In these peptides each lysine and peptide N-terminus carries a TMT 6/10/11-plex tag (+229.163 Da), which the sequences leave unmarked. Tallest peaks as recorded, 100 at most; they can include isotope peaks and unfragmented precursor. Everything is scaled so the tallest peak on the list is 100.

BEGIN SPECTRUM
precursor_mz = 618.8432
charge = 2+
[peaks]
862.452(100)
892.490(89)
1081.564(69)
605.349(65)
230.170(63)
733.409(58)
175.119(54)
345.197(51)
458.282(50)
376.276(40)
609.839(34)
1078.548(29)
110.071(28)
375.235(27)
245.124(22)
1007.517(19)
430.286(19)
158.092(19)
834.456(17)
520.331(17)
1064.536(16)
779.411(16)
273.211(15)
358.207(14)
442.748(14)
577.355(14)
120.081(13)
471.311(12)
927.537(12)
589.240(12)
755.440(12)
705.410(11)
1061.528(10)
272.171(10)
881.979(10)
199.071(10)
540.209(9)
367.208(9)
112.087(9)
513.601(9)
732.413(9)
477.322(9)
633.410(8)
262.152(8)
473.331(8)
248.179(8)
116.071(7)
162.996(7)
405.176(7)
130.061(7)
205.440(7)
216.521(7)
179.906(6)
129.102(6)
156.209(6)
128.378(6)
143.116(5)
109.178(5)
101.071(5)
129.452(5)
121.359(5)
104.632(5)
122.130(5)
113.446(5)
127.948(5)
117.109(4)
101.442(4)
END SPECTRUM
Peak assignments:
175.119 → y1
262.152 → y2
375.235 → y3
779.411 → y6
892.490 → y7
345.197 → b1
458.282 → b2
605.349 → b3
733.409 → b4
862.452 → b5
158.092 → y1-NH3
245.124 → y2-NH3
358.207 → y3-NH3
430.286 → a2
577.355 → a3
705.410 → a4
834.456 → a5
609.839 → precursor-H2O++
405.176 → int(FQE)
101.071 → Imm-Q
112.087 → Imm-R-NH3
120.081 → Imm-F
230.170 → tag ion
Peptide call: DLFQELSR (confidence 99%)
Theoretical neutral mass: 1235.6713 Da; Bonds covered: 7 of 7; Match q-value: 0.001; Taxon: Canis lupus; Order not fixed by the main ion series: none

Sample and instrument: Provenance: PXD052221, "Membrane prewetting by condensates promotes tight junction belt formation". The sample analysed here came from Canis lupus familiaris. Sample conditions: strain: MDCK-II. The proteins had been digested by trypsin. The instrument used was Orbitrap Fusion Lumos.